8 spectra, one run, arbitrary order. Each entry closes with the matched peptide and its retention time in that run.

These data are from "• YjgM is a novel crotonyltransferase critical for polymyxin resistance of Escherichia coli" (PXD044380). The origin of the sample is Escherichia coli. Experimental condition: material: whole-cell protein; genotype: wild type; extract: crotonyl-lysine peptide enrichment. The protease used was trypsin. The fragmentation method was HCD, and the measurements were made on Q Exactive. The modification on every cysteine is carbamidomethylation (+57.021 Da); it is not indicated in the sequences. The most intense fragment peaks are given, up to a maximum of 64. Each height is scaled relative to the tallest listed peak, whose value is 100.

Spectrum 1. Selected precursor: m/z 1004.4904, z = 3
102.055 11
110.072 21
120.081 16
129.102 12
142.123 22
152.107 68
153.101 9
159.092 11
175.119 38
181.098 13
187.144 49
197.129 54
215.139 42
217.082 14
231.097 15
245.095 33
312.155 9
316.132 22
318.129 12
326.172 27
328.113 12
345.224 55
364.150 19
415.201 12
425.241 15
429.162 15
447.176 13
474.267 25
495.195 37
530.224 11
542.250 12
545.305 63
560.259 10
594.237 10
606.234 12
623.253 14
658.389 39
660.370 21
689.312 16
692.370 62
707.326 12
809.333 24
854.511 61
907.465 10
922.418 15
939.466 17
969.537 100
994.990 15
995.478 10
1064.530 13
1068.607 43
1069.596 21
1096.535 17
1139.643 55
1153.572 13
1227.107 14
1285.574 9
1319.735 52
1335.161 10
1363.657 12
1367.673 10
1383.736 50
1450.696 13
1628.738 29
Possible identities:
* ITESEFLWQHNQDPM(+15.99)AVDK(+68.03)LAEGIR (0.99)
Explained peaks:
102.055 11 imm E
110.072 21 imm H
120.081 16 imm F
129.102 12 ?
142.123 22 ?
152.107 68 ?
153.101 9 ?
159.092 11 imm W
175.119 38 y1+
181.098 13 ?
187.144 49 a2+
197.129 54 b2-H2O+
215.139 42 b2+
217.082 14 int(ES)
231.097 15 int(TE)
245.095 33 int(PM(+15.99))
312.155 9 int(DK(+68.03))
316.132 22 int(PM(+15.99)A)
318.129 12 int(TES)
326.172 27 b3-H2O+
328.113 12 ?
345.224 55 y3+
364.150 19 int(SEF)
415.201 12 int(PM(+15.99)AV)
425.241 15 int(DK(+68.03)L)
429.162 15 ?
447.176 13 int(TESE)
474.267 25 y4+
495.195 37 int(HNQD)
530.224 11 ?
542.250 12 b5-H2O+
545.305 63 y5+
560.259 10 b5+
594.237 10 ?
606.234 12 ?
623.253 14 ?
658.389 39 y6+
660.370 21 y12-CH4SO++
689.312 16 b6-H2O+
692.370 62 y12++
707.326 12 b6+
809.333 24 ?
854.511 61 y7+
907.465 10 y16-CH4SO++
922.418 15 ?
939.466 17 y16++
969.537 100 y8+
994.990 15 y17-NH3++
995.478 10 ?
1064.530 13 y18-CH4SO++
1068.607 43 y9+
1069.596 21 ?
1096.535 17 y18++
1139.643 55 y10+
1153.572 13 ?
1227.107 14 ?
1285.574 9 ?
1319.735 52 y12-CH4SO+
1335.161 10 ?
1363.657 12 ?
1367.673 10 ?
1383.736 50 y12+
1450.696 13 ?
1628.738 29 b13+
Elution time: 41.9 minutes

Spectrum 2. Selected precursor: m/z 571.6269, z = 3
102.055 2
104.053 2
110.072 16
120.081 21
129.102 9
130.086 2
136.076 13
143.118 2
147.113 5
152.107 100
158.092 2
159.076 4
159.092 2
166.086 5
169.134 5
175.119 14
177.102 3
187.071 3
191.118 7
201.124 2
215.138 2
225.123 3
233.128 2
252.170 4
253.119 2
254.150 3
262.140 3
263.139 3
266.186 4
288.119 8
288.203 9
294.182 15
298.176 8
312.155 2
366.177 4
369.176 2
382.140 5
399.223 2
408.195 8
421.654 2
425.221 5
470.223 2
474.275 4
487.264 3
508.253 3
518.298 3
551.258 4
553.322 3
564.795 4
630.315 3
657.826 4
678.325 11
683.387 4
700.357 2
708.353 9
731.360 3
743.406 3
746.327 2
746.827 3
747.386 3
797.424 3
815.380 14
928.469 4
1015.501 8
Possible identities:
* TK(+68.03)TGELSIHCTELR (0.99)
Explained peaks:
102.055 2 imm E
104.053 2 ?
110.072 16 imm H
120.081 21 ?
129.102 9 ?
130.086 2 ?
136.076 13 ?
143.118 2 ?
147.113 5 ?
152.107 100 ?
158.092 2 y1-NH3+
159.076 4 ?
159.092 2 ?
166.086 5 ?
169.134 5 ?
175.119 14 y1+
177.102 3 ?
187.071 3 ?
191.118 7 ?
201.124 2 ?
215.138 2 ?
225.123 3 ?
233.128 2 ?
252.170 4 ?
253.119 2 ?
254.150 3 ?
262.140 3 ?
263.139 3 ?
266.186 4 ?
288.119 8 int(TGE)
288.203 9 y2+
294.182 15 ?
298.176 8 b2+
312.155 2 ?
366.177 4 ?
369.176 2 ?
382.140 5 ?
399.223 2 b3+
408.195 8 y6++
421.654 2 ?
425.221 5 ?
470.223 2 ?
474.275 4 ?
487.264 3 ?
508.253 3 y8++
518.298 3 y4+
551.258 4 ?
553.322 3 ?
564.795 4 y9++
630.315 3 ?
657.826 4 y11++
678.325 11 y5+
683.387 4 ?
700.357 2 ?
708.353 9 y12++
731.360 3 ?
743.406 3 ?
746.327 2 ?
746.827 3 ?
747.386 3 ?
797.424 3 ?
815.380 14 y6+
928.469 4 y7+
1015.501 8 y8+
Elution time: 17.4 minutes

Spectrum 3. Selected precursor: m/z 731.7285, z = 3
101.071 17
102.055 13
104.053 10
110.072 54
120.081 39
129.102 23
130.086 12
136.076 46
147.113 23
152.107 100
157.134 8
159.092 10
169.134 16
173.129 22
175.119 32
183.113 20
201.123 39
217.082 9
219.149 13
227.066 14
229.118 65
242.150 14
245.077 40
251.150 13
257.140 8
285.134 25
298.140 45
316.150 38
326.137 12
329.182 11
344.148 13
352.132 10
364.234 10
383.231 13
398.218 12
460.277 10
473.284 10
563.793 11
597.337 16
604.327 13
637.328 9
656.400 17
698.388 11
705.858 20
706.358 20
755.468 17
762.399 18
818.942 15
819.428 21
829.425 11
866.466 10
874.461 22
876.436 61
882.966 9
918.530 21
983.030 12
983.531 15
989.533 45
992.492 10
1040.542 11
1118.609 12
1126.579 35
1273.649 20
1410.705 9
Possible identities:
* LDSLQLLHFHLGSQMANIR (0.99)
Explained peaks:
101.071 17 imm Q
102.055 13 ?
104.053 10 imm M
110.072 54 imm H
120.081 39 imm F
129.102 23 ?
130.086 12 ?
136.076 46 ?
147.113 23 ?
152.107 100 ?
157.134 8 ?
159.092 10 ?
169.134 16 ?
173.129 22 ?
175.119 32 y1+
183.113 20 ?
201.123 39 a2+
217.082 9 ?
219.149 13 ?
227.066 14 ?
229.118 65 b2+
242.150 14 int(LQ)
245.077 40 ?
251.150 13 int(LH)
257.140 8 int(HF-CO)
285.134 25 int(HF)
298.140 45 b3-H2O+
316.150 38 b3+
326.137 12 ?
329.182 11 int(SLQ)
344.148 13 ?
352.132 10 ?
364.234 10 int(LLH)
383.231 13 ?
398.218 12 int(LHF)
460.277 10 ?
473.284 10 y4+
563.793 11 y10++
597.337 16 ?
604.327 13 y5+
637.328 9 y11++
656.400 17 ?
698.388 11 ?
705.858 20 y12++
706.358 20 y12++ isotope
755.468 17 ?
762.399 18 y13++
818.942 15 y14++
819.428 21 ?
829.425 11 ?
866.466 10 ?
874.461 22 y15-NH3++
876.436 61 y8+
882.966 9 y15++
918.530 21 ?
983.030 12 y17++
983.531 15 y17++ isotope
989.533 45 ?
992.492 10 ?
1040.542 11 y18++
1118.609 12 ?
1126.579 35 y10+
1273.649 20 y11+
1410.705 9 y12+
Elution time: 38.4 minutes

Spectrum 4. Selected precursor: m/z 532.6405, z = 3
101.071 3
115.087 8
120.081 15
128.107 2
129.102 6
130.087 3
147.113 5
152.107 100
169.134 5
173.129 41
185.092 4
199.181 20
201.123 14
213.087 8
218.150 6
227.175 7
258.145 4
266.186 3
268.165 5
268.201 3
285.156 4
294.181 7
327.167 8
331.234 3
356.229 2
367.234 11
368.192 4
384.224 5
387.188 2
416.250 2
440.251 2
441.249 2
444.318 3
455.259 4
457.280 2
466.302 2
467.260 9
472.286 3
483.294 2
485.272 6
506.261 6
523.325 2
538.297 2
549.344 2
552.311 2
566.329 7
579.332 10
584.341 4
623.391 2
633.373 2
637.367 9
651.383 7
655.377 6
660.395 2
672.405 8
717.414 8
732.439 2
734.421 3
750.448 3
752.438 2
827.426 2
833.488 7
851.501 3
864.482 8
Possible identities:
* ILPDPK(+68.03)FGSELLAK (0.99)
Explained peaks:
101.071 3 ?
115.087 8 ?
120.081 15 imm F
128.107 2 ?
129.102 6 y1-H2O+
130.087 3 y1-NH3+
147.113 5 y1+
152.107 100 ?
169.134 5 ?
173.129 41 ?
185.092 4 ?
199.181 20 a2+
201.123 14 y2-NH3+
213.087 8 ?
218.150 6 y2+
227.175 7 b2+
258.145 4 ?
266.186 3 ?
268.165 5 ?
268.201 3 ?
285.156 4 ?
294.181 7 ?
327.167 8 ?
331.234 3 y3+
356.229 2 ?
367.234 11 ?
368.192 4 ?
384.224 5 ?
387.188 2 int(GSEL)
416.250 2 ?
440.251 2 b7++
441.249 2 int(PK(+68.03)F)
444.318 3 y4+
455.259 4 ?
457.280 2 ?
466.302 2 ?
467.260 9 ?
472.286 3 ?
483.294 2 ?
485.272 6 ?
506.261 6 int(PDPK(+68.03))
523.325 2 ?
538.297 2 ?
549.344 2 ?
552.311 2 ?
566.329 7 ?
579.332 10 y10++
584.341 4 ?
623.391 2 ?
633.373 2 ?
637.367 9 ?
651.383 7 ?
655.377 6 ?
660.395 2 y6+
672.405 8 ?
717.414 8 y7+
732.439 2 ?
734.421 3 ?
750.448 3 ?
752.438 2 ?
827.426 2 ?
833.488 7 ?
851.501 3 ?
864.482 8 y8+
Elution time: 41.1 minutes

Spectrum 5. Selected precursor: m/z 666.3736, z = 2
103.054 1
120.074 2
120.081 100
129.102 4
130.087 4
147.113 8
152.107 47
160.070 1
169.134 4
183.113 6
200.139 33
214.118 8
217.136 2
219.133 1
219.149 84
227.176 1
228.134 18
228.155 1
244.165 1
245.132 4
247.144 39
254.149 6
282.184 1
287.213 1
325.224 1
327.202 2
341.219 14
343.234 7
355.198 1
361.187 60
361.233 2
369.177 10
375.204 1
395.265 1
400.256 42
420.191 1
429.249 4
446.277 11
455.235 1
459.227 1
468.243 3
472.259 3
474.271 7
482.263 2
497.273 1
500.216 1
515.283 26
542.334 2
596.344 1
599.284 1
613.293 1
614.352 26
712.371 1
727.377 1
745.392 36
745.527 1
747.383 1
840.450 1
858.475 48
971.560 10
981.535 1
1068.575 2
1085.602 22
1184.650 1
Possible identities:
* FVNILMVDGK(+68.03)K (0.99)
Explained peaks:
103.054 1 ?
120.074 2 ?
120.081 100 imm F
129.102 4 y1-H2O+
130.087 4 y1-NH3+
147.113 8 y1+
152.107 47 ?
160.070 1 ?
169.134 4 ?
183.113 6 ?
200.139 33 int(NI-CO)
214.118 8 int(VN)
217.136 2 int(LM-CO)
219.133 1 ?
219.149 84 a2+
227.176 1 int(IL)
228.134 18 int(NI)
228.155 1 ?
244.165 1 ?
245.132 4 int(LM)
247.144 39 b2+
254.149 6 int(GK(+68.03))
282.184 1 ?
287.213 1 ?
325.224 1 y2-H2O+
327.202 2 int(VNI)
341.219 14 int(NIL)
343.234 7 y2+
355.198 1 ?
361.187 60 b3+
361.233 2 ?
369.177 10 int(DGK(+68.03))
375.204 1 ?
395.265 1 ?
400.256 42 y3+
420.191 1 ?
429.249 4 ?
446.277 11 a4+
455.235 1 ?
459.227 1 int(LMVD)
468.243 3 int(VDGK(+68.03))
472.259 3 int(NILM)
474.271 7 b4+
482.263 2 ?
497.273 1 y4-H2O+
500.216 1 ?
515.283 26 y4+
542.334 2 ?
596.344 1 y5-H2O+
599.284 1 ?
613.293 1 ?
614.352 26 y5+
712.371 1 ?
727.377 1 y6-H2O+
745.392 36 y6+
745.527 1 ?
747.383 1 ?
840.450 1 ?
858.475 48 y7+
971.560 10 y8+
981.535 1 ?
1068.575 2 y9-NH3+
1085.602 22 y9+
1184.650 1 ?
Elution time: 37.6 minutes

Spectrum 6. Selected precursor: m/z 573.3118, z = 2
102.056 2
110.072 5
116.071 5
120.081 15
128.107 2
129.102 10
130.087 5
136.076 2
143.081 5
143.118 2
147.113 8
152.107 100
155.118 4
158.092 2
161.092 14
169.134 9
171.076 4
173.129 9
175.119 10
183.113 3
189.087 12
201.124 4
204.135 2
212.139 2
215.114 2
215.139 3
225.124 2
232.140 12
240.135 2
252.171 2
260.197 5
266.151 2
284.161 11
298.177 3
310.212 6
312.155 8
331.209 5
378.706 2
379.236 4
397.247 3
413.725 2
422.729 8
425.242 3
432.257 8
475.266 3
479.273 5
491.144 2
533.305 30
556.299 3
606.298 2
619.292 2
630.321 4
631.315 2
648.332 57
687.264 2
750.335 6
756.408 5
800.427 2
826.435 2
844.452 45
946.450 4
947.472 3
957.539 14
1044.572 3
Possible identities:
* TSLK(+68.03)DTTVGR (0.99)
Explained peaks:
102.056 2 ?
110.072 5 ?
116.071 5 ?
120.081 15 ?
128.107 2 ?
129.102 10 ?
130.087 5 ?
136.076 2 ?
143.081 5 ?
143.118 2 ?
147.113 8 ?
152.107 100 ?
155.118 4 ?
158.092 2 y1-NH3+
161.092 14 a2+
169.134 9 ?
171.076 4 b2-H2O+
173.129 9 int(SL-CO)
175.119 10 y1+
183.113 3 int(SL-H2O)
189.087 12 b2+
201.124 4 int(SL)
204.135 2 ?
212.139 2 ?
215.114 2 y2-NH3+
215.139 3 ?
225.124 2 ?
232.140 12 y2+
240.135 2 ?
252.171 2 ?
260.197 5 ?
266.151 2 ?
284.161 11 b3-H2O+
298.177 3 ?
310.212 6 int(LK(+68.03))
312.155 8 int(K(+68.03)D)
331.209 5 y3+
378.706 2 ?
379.236 4 int(SLK(+68.03)-H2O)
397.247 3 int(SLK(+68.03))
413.725 2 y7-H2O++
422.729 8 y7++
425.242 3 int(LK(+68.03)D)
432.257 8 y4+
475.266 3 ?
479.273 5 y8++
491.144 2 ?
533.305 30 y5+
556.299 3 ?
606.298 2 ?
619.292 2 ?
630.321 4 y6-H2O+
631.315 2 ?
648.332 57 y6+
687.264 2 ?
750.335 6 ?
756.408 5 ?
800.427 2 ?
826.435 2 y7-H2O+
844.452 45 y7+
946.450 4 ?
947.472 3 ?
957.539 14 y8+
1044.572 3 y9+
Elution time: 11.1 minutes

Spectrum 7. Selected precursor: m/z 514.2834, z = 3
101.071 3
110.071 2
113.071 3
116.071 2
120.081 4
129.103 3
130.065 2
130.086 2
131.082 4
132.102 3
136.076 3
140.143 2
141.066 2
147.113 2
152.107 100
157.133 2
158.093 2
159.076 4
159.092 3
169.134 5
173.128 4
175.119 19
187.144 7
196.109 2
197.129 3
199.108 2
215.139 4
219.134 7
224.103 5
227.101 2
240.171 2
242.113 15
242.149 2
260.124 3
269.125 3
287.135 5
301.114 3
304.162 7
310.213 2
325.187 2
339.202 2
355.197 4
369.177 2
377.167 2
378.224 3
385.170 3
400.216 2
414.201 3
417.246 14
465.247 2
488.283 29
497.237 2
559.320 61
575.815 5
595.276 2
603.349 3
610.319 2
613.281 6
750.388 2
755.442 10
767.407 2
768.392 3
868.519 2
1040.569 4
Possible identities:
* GTTLQGDLK(+68.03)AAIER (0.99)
Explained peaks:
101.071 3 imm Q
110.071 2 ?
113.071 3 ?
116.071 2 ?
120.081 4 ?
129.103 3 ?
130.065 2 ?
130.086 2 ?
131.082 4 a2+
132.102 3 ?
136.076 3 ?
140.143 2 ?
141.066 2 b2-H2O+
147.113 2 ?
152.107 100 ?
157.133 2 ?
158.093 2 y1-NH3+
159.076 4 b2+
159.092 3 ?
169.134 5 ?
173.128 4 ?
175.119 19 y1+
187.144 7 int(TL-CO)
196.109 2 ?
197.129 3 int(TL-H2O)
199.108 2 ?
215.139 4 int(TL)
219.134 7 ?
224.103 5 ?
227.101 2 ?
240.171 2 ?
242.113 15 b3-H2O+
242.149 2 int(LQ)
260.124 3 b3+
269.125 3 ?
287.135 5 y2-NH3+
301.114 3 int(QGD)
304.162 7 y2+
310.213 2 int(LK(+68.03))
325.187 2 ?
339.202 2 int(K(+68.03)AA)
355.197 4 b4-H2O+
369.177 2 ?
377.167 2 ?
378.224 3 y6++
385.170 3 ?
400.216 2 y3-NH3+
414.201 3 int(LQGD)
417.246 14 y3+
465.247 2 ?
488.283 29 y4+
497.237 2 ?
559.320 61 y5+
575.815 5 y10-H2O++
595.276 2 ?
603.349 3 ?
610.319 2 ?
613.281 6 ?
750.388 2 ?
755.442 10 y6+
767.407 2 ?
768.392 3 b8-H2O+
868.519 2 y7+
1040.569 4 y9+
Elution time: 36.4 minutes

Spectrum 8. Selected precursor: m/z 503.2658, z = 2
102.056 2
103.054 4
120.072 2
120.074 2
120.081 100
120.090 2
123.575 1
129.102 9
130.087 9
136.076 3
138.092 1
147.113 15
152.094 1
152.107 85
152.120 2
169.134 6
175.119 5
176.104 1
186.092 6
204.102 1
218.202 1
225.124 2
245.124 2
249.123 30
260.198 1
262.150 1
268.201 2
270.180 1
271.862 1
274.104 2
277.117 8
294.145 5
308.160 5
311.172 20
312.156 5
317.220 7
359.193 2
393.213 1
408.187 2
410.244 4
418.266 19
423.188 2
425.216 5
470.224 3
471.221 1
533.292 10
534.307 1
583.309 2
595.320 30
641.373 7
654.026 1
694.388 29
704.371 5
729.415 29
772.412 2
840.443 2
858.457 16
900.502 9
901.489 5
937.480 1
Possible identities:
* FEK(+68.03)DTGIK (0.99)
Explained peaks:
102.056 2 imm E
103.054 4 ?
120.072 2 ?
120.074 2 ?
120.081 100 imm F
120.090 2 ?
123.575 1 ?
129.102 9 y1-H2O+
130.087 9 y1-NH3+
136.076 3 ?
138.092 1 ?
147.113 15 y1+
152.094 1 ?
152.107 85 ?
152.120 2 ?
169.134 6 ?
175.119 5 ?
176.104 1 ?
186.092 6 ?
204.102 1 ?
218.202 1 ?
225.124 2 ?
245.124 2 ?
249.123 30 a2+
260.198 1 y2+
262.150 1 ?
268.201 2 ?
270.180 1 ?
271.862 1 ?
274.104 2 int(DTG)
277.117 8 b2+
294.145 5 ?
308.160 5 ?
311.172 20 ?
312.156 5 int(K(+68.03)D)
317.220 7 y3+
359.193 2 ?
393.213 1 ?
408.187 2 ?
410.244 4 ?
418.266 19 y4+
423.188 2 ?
425.216 5 ?
470.224 3 int(K(+68.03)DTG)
471.221 1 ?
533.292 10 y5+
534.307 1 ?
583.309 2 ?
595.320 30 ?
641.373 7 ?
654.026 1 ?
694.388 29 ?
704.371 5 ?
729.415 29 y6+
772.412 2 ?
840.443 2 y7-H2O+
858.457 16 y7+
900.502 9 ?
901.489 5 ?
937.480 1 ?
Elution time: 11.0 minutes